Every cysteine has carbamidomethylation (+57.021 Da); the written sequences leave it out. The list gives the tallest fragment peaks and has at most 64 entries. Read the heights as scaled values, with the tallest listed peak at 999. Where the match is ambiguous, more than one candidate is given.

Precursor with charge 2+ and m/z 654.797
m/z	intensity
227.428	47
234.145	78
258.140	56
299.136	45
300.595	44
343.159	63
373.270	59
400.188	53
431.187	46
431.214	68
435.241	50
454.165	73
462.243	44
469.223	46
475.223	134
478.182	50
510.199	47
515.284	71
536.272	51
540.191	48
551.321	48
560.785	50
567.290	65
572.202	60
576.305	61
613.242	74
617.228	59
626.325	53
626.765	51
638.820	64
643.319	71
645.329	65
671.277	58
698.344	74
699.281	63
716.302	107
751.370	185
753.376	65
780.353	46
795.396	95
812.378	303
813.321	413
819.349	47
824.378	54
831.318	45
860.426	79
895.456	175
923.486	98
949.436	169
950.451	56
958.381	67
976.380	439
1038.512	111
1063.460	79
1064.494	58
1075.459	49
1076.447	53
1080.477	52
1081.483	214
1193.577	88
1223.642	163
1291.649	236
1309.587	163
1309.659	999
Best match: DIMHDSNYVSK
Match confidence: 99%
Modified residues: none
Formula: C55H85N15O20S
Monoisotopic mass: 1307.5816 Da
Backbone bonds with an ion: 8 of 10
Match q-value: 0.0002
Neutral mass: 1307.579 Da
Peak identities:
227.428	47	?
234.145	78	y2
258.140	56	?
299.136	45	?
300.595	44	?
343.159	63	?
373.270	59	?
400.188	53	?
431.187	46	?
431.214	68	?
435.241	50	?
454.165	73	?
462.243	44	?
469.223	46	?
475.223	134	y8²⁺
478.182	50	?
510.199	47	?
515.284	71	?
536.272	51	?
540.191	48	?
551.321	48	?
560.785	50	?
567.290	65	?
572.202	60	?
576.305	61	?
613.242	74	?
617.228	59	?
626.325	53	?
626.765	51	?
638.820	64	?
643.319	71	?
645.329	65	?
671.277	58	?
698.344	74	?
699.281	63	b6
716.302	107	?
751.370	185	?
753.376	65	?
780.353	46	?
795.396	95	?
812.378	303	y7
813.321	413	b7
819.349	47	?
824.378	54	?
831.318	45	?
860.426	79	?
895.456	175	?
923.486	98	?
949.436	169	y8
950.451	56	?
958.381	67	b8-H2O
976.380	439	b8
1038.512	111	?
1063.460	79	y9-NH3
1064.494	58	?
1075.459	49	b9
1076.447	53	?
1080.477	52	y9
1081.483	214	?
1193.577	88	y10
1223.642	163	?
1291.649	236	?
1309.587	163	?
1309.659	999	?

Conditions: Sample organism: Mus musculus. The sample: material: sperm from caudal epididymis; time: 8 weeks old; multiplexed genotypes: Tmem232 knockout and wild type. Peptides were generated by digestion with trypsin. Instrument for these spectra: timsTOF Pro. Charge deconvolution was applied to those fragments whose charge was readable.